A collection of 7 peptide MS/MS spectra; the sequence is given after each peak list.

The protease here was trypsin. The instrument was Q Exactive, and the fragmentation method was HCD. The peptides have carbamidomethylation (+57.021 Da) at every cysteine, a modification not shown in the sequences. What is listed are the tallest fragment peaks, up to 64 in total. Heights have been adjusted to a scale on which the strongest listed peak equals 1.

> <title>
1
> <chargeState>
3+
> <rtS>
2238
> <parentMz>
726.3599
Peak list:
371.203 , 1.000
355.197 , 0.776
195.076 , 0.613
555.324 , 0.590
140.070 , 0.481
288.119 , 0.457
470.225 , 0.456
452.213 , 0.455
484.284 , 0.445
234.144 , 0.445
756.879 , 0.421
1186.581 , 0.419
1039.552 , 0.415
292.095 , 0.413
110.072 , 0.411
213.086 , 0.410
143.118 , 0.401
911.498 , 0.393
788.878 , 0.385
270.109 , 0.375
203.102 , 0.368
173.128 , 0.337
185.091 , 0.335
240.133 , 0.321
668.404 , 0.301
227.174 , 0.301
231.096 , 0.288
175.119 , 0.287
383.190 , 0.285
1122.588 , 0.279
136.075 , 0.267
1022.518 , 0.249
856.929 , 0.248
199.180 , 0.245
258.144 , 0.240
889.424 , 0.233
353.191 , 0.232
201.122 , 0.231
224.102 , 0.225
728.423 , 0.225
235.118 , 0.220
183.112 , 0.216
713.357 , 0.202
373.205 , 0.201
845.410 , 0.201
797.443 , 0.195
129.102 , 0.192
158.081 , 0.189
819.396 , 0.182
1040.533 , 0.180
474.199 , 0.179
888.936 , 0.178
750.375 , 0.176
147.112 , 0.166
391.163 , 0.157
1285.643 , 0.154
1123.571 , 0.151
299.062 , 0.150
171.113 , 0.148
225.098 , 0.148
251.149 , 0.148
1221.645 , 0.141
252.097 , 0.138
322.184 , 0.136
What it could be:
  ETGLSLSGM(+15.99)VM(+15.99)QNELALHSK [99%]
Order not fixed by the main ion series: E1-T2, S7-M9
Annotated peaks: imm. H = 110.072 | y1-H2O = 129.102 | internal-GL-CO = 143.118 | y1 = 147.112 | internal-GL = 171.113 | internal-LS-CO = 173.128 | internal-LS-H2O = 183.112 | internal-LS = 201.122 | a2 = 203.102 | b2-H2O = 213.086 | internal-HS = 225.098 | b2 = 231.096 | y2 = 234.144 | internal-GLS-H2O = 240.133 | internal-LH = 251.149 | internal-GLS = 258.144 | b3-H2O = 270.109 | b3 = 288.119 | internal-SGM(+15.99) = 292.095 | internal-ALH = 322.184 | y3-H2O = 353.191 | y3 = 371.203 | b4-H2O = 383.190 | internal-SGM(+15.99)V = 391.163 | b5-H2O = 470.225 | y4 = 484.284 | y5 = 555.324 | y6 = 668.404 | y14-CH4SO++ = 756.879 | y14++ = 788.878 | y7 = 797.443 | y15++ = 845.410 | y16-CH4SO++ = 856.929 | y16++ = 888.936 | y8 = 911.498 | y9-NH3 = 1022.518 | y9 = 1039.552 | y10-CH4SO = 1122.588 | y10 = 1186.581 | y11 = 1285.643

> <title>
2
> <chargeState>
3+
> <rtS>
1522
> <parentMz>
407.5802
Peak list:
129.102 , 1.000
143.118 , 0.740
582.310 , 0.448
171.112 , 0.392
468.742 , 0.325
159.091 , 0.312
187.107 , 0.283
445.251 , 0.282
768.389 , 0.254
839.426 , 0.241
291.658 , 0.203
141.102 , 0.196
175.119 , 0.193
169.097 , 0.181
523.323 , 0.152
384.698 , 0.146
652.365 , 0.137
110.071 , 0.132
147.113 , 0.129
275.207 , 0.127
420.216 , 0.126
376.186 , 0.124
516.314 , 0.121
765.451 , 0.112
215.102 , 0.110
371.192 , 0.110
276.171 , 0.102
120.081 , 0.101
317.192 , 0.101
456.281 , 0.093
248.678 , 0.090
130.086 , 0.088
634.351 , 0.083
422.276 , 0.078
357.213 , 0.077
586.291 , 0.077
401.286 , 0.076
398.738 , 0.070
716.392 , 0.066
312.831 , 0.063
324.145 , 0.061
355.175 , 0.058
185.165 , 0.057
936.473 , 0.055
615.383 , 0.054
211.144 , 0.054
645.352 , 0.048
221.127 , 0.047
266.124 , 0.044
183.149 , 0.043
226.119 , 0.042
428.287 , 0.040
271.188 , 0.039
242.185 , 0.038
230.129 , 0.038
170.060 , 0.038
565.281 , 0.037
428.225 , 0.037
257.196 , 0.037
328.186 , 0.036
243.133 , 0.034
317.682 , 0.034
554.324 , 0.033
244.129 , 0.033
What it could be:
  LKDVLETFKK [90%]
Order not fixed by the main ion series: none
Annotated peaks: imm. F = 120.081 | y1-H2O = 129.102 | y1-NH3 = 130.086 | y1 = 147.113 | b2 = 242.185 | y2-H2O = 257.196 | y2 = 275.207 | y5-H2O++ = 317.682 | b3 = 357.213 | y3 = 422.276 | a4 = 428.287 | b4 = 456.281 | y4 = 523.323 | y9++ = 554.324 | y5-H2O = 634.351 | y5 = 652.365 | y6 = 765.451

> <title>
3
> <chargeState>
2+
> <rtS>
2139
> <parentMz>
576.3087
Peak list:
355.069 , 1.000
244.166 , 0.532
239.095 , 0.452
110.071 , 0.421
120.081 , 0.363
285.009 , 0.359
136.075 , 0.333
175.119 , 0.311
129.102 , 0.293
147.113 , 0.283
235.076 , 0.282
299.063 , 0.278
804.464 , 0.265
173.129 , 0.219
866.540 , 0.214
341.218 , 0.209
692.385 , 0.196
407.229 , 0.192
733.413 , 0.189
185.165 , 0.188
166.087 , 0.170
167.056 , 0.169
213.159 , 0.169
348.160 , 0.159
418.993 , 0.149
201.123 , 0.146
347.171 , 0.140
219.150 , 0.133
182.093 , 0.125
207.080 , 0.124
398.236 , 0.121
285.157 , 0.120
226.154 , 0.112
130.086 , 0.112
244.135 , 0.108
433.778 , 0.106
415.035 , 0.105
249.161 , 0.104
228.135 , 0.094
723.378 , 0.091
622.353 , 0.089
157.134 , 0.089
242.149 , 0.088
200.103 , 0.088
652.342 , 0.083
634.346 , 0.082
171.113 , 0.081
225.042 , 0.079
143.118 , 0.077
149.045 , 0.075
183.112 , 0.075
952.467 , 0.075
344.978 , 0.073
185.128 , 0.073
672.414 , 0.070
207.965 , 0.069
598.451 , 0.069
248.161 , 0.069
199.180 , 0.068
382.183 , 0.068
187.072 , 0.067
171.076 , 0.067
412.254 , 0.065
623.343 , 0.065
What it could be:
  M(+15.99)SLAVNIYPK [99%]
Order not fixed by the main ion series: M1-S2, N6-I7
Annotated peaks: y1-H2O = 129.102 | y1-NH3 = 130.086 | imm. Y = 136.075 | y1 = 147.113 | b2-CH4SO = 171.076 | a2 = 207.080 | y2-H2O = 226.154 | b2 = 235.076 | y2 = 244.166 | internal-AVN = 285.157 | b3 = 348.160 | y3 = 407.229 | y5 = 634.346 | y6 = 733.413 | y7 = 804.464

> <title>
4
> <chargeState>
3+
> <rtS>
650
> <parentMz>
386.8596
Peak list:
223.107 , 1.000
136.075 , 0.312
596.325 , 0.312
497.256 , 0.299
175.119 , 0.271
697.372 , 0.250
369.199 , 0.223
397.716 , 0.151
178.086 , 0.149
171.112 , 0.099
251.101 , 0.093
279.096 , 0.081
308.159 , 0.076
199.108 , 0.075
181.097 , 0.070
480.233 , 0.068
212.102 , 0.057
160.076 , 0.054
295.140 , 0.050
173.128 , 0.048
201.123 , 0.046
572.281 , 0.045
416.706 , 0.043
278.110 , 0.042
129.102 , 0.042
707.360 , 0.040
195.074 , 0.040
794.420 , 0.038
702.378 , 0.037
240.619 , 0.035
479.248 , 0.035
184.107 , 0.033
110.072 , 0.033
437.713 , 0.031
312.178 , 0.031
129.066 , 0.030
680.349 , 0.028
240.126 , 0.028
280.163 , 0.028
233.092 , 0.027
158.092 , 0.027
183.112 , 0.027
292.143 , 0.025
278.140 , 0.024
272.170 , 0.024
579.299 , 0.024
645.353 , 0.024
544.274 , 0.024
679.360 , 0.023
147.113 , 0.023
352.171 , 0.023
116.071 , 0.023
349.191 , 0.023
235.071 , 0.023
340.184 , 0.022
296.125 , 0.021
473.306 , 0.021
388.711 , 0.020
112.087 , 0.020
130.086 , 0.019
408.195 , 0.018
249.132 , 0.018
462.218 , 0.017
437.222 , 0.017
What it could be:
  SYNPTVQGHR [99%]
Order not fixed by the main ion series: S1-Y2
Annotated peaks: imm. H = 110.072 | imm. R-NH3 = 112.087 | imm. Y = 136.075 | y1-NH3 = 158.092 | internal-PT-CO = 171.112 | internal-TV-CO = 173.128 | y1 = 175.119 | internal-PT-H2O = 181.097 | internal-TV-H2O = 183.112 | internal-NP-CO = 184.107 | internal-PT = 199.108 | internal-TV = 201.123 | internal-NP = 212.102 | a2 = 223.107 | b2-H2O = 233.092 | y4-NH3++ = 240.619 | y4++ = 249.132 | b2 = 251.101 | y2 = 312.178 | y6-H2O++ = 340.184 | y6++ = 349.191 | y3-NH3 = 352.171 | y3 = 369.199 | y7-H2O++ = 388.711 | y7++ = 397.716 | y4-H2O = 479.248 | y4-NH3 = 480.233 | y4 = 497.256 | y5-NH3 = 579.299 | y5 = 596.325 | y6-H2O = 679.360 | y6-NH3 = 680.349 | y6 = 697.372 | y7 = 794.420

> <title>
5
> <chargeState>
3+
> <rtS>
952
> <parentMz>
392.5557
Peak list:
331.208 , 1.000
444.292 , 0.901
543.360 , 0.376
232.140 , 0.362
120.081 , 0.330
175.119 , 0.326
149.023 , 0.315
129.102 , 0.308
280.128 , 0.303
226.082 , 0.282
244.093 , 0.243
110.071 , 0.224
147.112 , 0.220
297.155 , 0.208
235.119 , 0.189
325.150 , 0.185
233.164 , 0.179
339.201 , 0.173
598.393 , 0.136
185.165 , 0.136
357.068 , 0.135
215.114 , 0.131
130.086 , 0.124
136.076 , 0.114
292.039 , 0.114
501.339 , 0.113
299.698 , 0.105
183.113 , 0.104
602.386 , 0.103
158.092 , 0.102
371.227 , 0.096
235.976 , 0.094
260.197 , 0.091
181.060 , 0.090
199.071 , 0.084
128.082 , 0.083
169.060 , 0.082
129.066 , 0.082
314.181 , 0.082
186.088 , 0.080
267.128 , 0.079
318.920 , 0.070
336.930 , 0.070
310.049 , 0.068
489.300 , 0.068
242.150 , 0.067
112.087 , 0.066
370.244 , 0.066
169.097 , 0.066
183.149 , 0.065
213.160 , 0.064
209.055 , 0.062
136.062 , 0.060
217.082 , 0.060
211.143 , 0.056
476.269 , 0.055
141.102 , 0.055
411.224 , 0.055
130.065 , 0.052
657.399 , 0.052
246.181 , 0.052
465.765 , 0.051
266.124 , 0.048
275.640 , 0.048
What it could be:
  APHQGSPLQIK [90%]
Order not fixed by the main ion series: A1-P2, H3-S6, L8-Q9
Annotated peaks: imm. H = 110.071 | y1-H2O = 129.102 | y1-NH3 = 130.086 | a2 = 141.102 | y1 = 147.112 | b2 = 169.097 | y2 = 260.197 | y5++ = 299.698 | y3-H2O = 370.244 | y3-NH3 = 371.227 | y4 = 501.339 | y5 = 598.393

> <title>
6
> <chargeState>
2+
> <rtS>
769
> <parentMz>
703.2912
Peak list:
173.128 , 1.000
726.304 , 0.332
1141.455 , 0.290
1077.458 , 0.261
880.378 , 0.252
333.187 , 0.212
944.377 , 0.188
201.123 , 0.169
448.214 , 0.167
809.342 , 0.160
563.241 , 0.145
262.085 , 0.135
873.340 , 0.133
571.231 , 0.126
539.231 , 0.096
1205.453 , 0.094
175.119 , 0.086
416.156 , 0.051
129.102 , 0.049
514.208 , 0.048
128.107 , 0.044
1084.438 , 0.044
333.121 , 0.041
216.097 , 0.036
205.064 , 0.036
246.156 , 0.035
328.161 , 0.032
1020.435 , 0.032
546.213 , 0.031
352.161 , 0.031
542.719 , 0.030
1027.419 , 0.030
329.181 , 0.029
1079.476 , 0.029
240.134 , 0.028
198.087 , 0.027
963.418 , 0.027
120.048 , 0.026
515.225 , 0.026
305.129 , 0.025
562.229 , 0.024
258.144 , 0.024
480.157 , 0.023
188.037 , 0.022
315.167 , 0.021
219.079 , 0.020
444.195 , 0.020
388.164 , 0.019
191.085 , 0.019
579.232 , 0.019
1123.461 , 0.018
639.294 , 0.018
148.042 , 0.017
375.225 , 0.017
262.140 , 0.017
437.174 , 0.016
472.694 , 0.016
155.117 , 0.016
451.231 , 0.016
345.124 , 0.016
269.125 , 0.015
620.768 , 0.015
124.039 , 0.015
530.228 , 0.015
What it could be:
  TVGGM(+15.99)AM(+15.99)YDDSAR [99%]
Order not fixed by the main ion series: T1-V2
Annotated peaks: a2 = 173.128 | y1 = 175.119 | internal-M(+15.99)A-CO = 191.085 | b2 = 201.123 | internal-GM(+15.99) = 205.064 | internal-M(+15.99)A = 219.079 | b3-H2O = 240.134 | y2 = 246.156 | b3 = 258.144 | internal-GGM(+15.99) = 262.085 | b4 = 315.167 | internal-GGM(+15.99)A = 333.121 | y3 = 333.187 | y7++ = 437.174 | b5-H2O = 444.195 | y4 = 448.214 | y8++ = 472.694 | y9-CH4SO++ = 514.208 | b6-H2O = 515.225 | y9++ = 546.213 | y5 = 563.241 | y6 = 726.304 | y7-CH4SO = 809.342 | y7 = 873.340 | y8-CH4SO = 880.378 | y8 = 944.377 | y9-CH4SO = 1027.419 | y10-CH4SO = 1084.438 | y11-CH4SO = 1141.455 | y11 = 1205.453

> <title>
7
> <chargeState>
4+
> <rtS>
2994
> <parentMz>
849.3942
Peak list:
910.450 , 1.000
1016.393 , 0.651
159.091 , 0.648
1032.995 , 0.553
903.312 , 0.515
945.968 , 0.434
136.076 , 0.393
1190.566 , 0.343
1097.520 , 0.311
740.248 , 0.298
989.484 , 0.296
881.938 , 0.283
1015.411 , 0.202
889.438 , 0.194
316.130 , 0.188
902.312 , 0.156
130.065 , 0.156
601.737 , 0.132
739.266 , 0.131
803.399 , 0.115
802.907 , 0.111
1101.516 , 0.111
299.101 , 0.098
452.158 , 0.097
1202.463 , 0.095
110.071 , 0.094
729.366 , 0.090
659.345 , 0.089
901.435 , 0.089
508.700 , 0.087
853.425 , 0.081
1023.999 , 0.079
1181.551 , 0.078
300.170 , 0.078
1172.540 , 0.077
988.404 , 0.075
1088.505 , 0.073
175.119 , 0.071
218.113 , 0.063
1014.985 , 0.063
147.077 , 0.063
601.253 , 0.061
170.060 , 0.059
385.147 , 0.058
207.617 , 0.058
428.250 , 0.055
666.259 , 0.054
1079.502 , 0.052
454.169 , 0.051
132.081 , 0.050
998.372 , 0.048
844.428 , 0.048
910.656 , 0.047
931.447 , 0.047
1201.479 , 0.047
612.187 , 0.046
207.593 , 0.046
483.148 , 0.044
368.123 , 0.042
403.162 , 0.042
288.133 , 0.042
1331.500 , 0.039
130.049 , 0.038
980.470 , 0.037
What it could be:
  HNDDEQYIWESSAGGTFSIRPDTEGEQLGR [90%]
Order not fixed by the main ion series: H1-Q6, S18-R20, P21-D22, T23-E24, G25-G29
Annotated peaks: imm. H = 110.071 | imm. Y = 136.076 | imm. W = 159.091 | y1 = 175.119 | internal-WE-CO = 288.133 | internal-IW = 300.170 | internal-WE = 316.130 | internal-WES-H2O = 385.147 | internal-WES = 403.162 | b9++ = 601.253 | y6 = 659.345 | y13++ = 729.366 | b6 = 739.266 | y14++ = 802.907 | y15-H2O++ = 844.428 | y15++ = 853.425 | y16++ = 881.938 | y8 = 889.438 | y17-H2O++ = 901.435 | b7 = 902.312 | y17++ = 910.450 | y18++ = 945.968 | y19-H2O++ = 980.470 | y19++ = 989.484 | b8-NH3 = 998.372 | b8 = 1015.411 | y20-H2O++ = 1023.999 | y20++ = 1032.995 | y21-H2O++ = 1088.505 | y21++ = 1097.520 | y10 = 1101.516 | y22-H2O++ = 1181.551 | y22++ = 1190.566 | b9 = 1201.479